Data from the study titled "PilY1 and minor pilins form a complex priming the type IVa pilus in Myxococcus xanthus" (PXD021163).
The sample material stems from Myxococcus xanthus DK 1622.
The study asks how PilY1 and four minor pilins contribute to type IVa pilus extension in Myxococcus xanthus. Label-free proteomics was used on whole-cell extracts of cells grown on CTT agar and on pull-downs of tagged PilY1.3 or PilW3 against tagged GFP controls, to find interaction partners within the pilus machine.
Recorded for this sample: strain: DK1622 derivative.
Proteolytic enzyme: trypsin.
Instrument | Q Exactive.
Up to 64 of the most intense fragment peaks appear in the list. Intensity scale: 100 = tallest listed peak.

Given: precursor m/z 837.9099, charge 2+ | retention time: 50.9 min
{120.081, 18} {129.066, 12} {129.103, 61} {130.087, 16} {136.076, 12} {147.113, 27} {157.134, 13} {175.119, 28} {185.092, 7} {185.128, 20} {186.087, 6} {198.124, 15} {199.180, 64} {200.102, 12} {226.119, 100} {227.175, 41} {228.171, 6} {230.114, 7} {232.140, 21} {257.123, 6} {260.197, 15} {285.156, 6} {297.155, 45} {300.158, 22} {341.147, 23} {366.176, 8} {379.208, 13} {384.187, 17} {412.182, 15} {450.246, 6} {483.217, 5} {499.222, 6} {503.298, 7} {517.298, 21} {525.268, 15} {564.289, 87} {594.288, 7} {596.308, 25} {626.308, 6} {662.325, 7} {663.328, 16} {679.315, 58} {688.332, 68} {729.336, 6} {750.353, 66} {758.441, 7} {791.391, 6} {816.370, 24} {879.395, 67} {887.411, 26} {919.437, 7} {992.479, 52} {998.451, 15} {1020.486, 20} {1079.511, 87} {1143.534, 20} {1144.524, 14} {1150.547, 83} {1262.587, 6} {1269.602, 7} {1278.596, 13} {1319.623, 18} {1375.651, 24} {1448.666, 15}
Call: LADPQASLEAN[Deamidated]NAFGR [0.95]
Mods: deamidation on N11
Error: +2.6 ppm
Share of listed intensity explained: 65%
Bond coverage: 14 of 15
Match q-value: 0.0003
From protein: Lipoprotein (MXAN_1162, Q1DD51)
Organism: Myxococcus xanthus
Measured neutral mass: 1673.805 Da
Residues the ladder does not order: L1-A2
Assigned peaks:
ion	m/z
imm F	120.08
a2	157.13
y1	175.12
b2	185.13
NA internal	186.09
PQ-CO internal	198.12
QA internal	200.10
PQ internal	226.12
y2	232.14
PQA internal	297.16
b3	300.16
DPQ internal	341.15
y3	379.21
PQAS internal	384.19
ADPQ internal	412.18
y4	450.25
b5	525.27
y5	564.29
b6	596.31
y6	679.32
y13^2	688.33
y7	750.35
y8	879.40
y9	992.48
y10	1079.51
y11	1150.55
y12	1278.60
y13	1375.65